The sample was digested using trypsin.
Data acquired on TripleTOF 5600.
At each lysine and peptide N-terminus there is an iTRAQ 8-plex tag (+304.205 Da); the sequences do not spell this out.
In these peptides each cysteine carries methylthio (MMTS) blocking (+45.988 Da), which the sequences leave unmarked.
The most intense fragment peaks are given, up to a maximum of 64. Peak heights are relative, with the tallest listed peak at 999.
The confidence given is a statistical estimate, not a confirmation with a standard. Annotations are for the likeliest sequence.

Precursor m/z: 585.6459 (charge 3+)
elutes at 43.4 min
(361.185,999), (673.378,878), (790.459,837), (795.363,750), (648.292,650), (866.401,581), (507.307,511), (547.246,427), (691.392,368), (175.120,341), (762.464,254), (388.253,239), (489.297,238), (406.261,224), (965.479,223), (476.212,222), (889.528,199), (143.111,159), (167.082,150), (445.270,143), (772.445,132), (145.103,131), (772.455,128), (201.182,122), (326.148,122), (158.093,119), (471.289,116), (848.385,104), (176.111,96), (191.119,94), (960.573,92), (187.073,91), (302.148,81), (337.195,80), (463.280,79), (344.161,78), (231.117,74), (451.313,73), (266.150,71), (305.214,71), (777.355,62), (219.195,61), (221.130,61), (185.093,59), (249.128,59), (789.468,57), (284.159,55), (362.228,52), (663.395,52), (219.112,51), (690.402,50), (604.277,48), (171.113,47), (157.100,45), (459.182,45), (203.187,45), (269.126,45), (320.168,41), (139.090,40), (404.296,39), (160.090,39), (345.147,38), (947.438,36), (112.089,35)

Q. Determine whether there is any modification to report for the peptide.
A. The answer is no.

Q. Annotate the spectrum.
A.
175.120 → y1
361.185 → y3
476.212 → y4
547.246 → y5
648.292 → y6
795.363 → y7
866.401 → y8
965.479 → y9
406.261 → b1
507.307 → b2
691.392 → b4
790.459 → b5
889.528 → b6
960.573 → b7
158.093 → y1-NH3
344.161 → y3-NH3
459.182 → y4-NH3
777.355 → y7-H2O
848.385 → y8-H2O
489.297 → b2-H2O
673.378 → b4-H2O
772.455 → b5-H2O
663.395 → a4
762.464 → a5
167.082 → int(PS-H2O)
171.113 → int(VA)
185.093 → int(PS)
187.073 → int(AD)
191.119 → int(AF-CO)
219.112 → int(AF)
266.150 → int(PSV-H2O)
284.159 → int(PSV)
305.214 → intact tag

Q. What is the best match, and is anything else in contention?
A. {"TTPSVVAFTADGER": "99%"}